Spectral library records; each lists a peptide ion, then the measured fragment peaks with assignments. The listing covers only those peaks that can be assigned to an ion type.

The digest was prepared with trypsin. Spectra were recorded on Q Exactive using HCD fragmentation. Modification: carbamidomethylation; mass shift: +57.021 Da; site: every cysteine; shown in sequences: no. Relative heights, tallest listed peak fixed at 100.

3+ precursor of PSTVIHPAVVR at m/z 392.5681
110.072,"95" [immonium H]
141.102,"5" [internal PA-CO]
157.097,"15" [a_2]
169.097,"6" [internal PA]
173.129,"9" [internal TV-CO]
175.119,"18" [y_1]
185.092,"7" [b_2]
189.087,"6" [internal ST]
201.123,"7" [internal TV]
223.156,"4" [internal IH-CO]
235.120,"4" [internal HP]
251.150,"9" [internal IH]
257.161,"3" [y_2-NH3]
268.129,"7" [b_3-H2O]
268.165,"5" [internal PAV]
270.145,"17" [internal STV-H2O]
271.177,"26" [y_5++]
274.187,"3" [y_2]
286.140,"6" [b_3]
288.156,"10" [internal STV]
318.180,"3" [b_6++]
339.706,"16" [y_6++]
350.221,"4" [internal VIH]
357.213,"6" [a_4]
367.195,"7" [b_4-H2O]
373.255,"13" [y_3]
385.208,"18" [b_4]
401.238,"3" [internal STVI]
444.293,"25" [y_4]
445.782,"3" [y_8++]
470.300,"3" [a_5]
496.306,"5" [y_9++]
498.291,"6" [b_5]
524.324,"4" [y_5-NH3]
539.822,"11" [y_10++]
541.346,"100" [y_5]
678.405,"31" [y_6]
791.490,"13" [y_7]
890.555,"4" [y_8]
P(correct): 99%

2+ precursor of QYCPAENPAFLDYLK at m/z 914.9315
120.081,"85" [immonium F]
133.043,"73" [immonium C(cam)]
136.076,"39" [immonium Y]
147.113,"23" [y_1]
169.097,"23" [internal PA]
244.094,"15" [internal EN]
264.135,"36" [a_2]
274.120,"15" [b_2-H2O]
275.104,"17" [b_2-NH3]
292.129,"37" [b_2]
298.140,"26" [internal PAE]
412.182,"18" [internal PAEN]
434.149,"26" [b_3-H2O]
435.134,"35" [b_3-NH3]
452.162,"49" [b_3]
538.288,"17" [y_4]
651.372,"15" [y_5]
689.353,"15" [y_12++]
769.374,"17" [y_13++]
798.439,"15" [y_6]
905.932,"38" [parent-H2O++]
966.531,"61" [y_8]
1080.572,"28" [y_9]
1209.604,"16" [y_10]
1377.706,"100" [y_12]
1537.732,"19" [y_13]
P(correct): 99%